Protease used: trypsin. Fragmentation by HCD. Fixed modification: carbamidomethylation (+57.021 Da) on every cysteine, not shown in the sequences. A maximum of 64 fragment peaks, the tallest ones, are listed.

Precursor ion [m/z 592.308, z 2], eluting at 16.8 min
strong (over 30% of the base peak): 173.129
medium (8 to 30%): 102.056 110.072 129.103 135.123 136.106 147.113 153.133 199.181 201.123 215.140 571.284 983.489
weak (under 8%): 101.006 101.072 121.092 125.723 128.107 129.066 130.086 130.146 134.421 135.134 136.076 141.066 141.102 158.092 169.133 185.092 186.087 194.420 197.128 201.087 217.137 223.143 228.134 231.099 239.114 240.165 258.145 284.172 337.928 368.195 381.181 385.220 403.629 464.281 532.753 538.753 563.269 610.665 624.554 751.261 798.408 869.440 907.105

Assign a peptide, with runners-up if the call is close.
SLGGANLGETHK
Confidence in the match: almost certain, 99%

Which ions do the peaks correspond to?
y1 (147.113), y2 (284.172), y3 (385.220), y5 (571.284), y7 (798.408), y8 (869.440), y10 (983.489), b2 (201.123), b3 (258.145), y1-18 (129.103), y1-17 (130.086), b5-18 (368.195), a2 (173.129), internal GA-28 (101.072), internal GA (129.066), internal AN-28 (158.092), internal AN (186.087), internal NL (228.134), internal ET (231.099), internal TH (239.114), immonium E (102.056), immonium H (110.072)

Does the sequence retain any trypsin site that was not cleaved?
It has none.